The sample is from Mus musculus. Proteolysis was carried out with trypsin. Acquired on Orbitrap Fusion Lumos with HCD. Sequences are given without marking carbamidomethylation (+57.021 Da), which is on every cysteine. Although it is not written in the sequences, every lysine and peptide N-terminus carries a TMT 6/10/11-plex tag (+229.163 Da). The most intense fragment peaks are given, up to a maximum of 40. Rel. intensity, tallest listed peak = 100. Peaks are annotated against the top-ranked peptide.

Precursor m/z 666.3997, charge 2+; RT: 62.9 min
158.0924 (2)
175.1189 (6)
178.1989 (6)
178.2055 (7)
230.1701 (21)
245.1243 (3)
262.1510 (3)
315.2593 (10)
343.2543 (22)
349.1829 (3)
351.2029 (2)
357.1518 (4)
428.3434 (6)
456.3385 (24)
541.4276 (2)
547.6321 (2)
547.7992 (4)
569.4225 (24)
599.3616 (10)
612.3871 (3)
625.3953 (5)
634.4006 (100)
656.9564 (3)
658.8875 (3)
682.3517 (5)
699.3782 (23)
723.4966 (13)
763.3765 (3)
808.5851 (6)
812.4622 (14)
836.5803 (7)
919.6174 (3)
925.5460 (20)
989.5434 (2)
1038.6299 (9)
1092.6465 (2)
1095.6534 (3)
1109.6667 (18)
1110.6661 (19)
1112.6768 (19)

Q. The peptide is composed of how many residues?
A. 10 residues.

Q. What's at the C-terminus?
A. Arginine, written R.

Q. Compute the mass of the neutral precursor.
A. 1330.785 Da, the result of (m/z minus 1.00728) times 2.

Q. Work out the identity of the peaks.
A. precursor-CH4SO++ = 634.4006, b3+ = 569.4225, b2+ = 456.3385, y7-CH4SO+ = 699.3782, b1+ = 343.2543, intact tag = 230.1701, y9-CH4SO+ = 925.5460, y8-CH4SO+ = 812.4622, b5+ = 723.4966, a1+ = 315.2593, b6+ = 836.5803, y1+ = 175.1189, a2+ = 428.3434, a6+ = 808.5851, y7+ = 763.3765, y2-NH3+ = 245.1243, y3+ = 349.1829, y2+ = 262.1510, b7-CH4SO+ = 919.6174, a3+ = 541.4276, y9+ = 989.5434, y1-NH3+ = 158.0924

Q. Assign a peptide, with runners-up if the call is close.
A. LILPGLM[Oxidation]SSR, 0.99

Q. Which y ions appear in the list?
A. y1, y2, y3, y7 and y9.

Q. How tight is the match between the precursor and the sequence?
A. Calculation gives m/z 666.3996, hence an error of +0.2 ppm.

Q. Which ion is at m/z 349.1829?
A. Identity of m/z 349.1829: y3+ - the last 3 residues (SSR), charge 1+.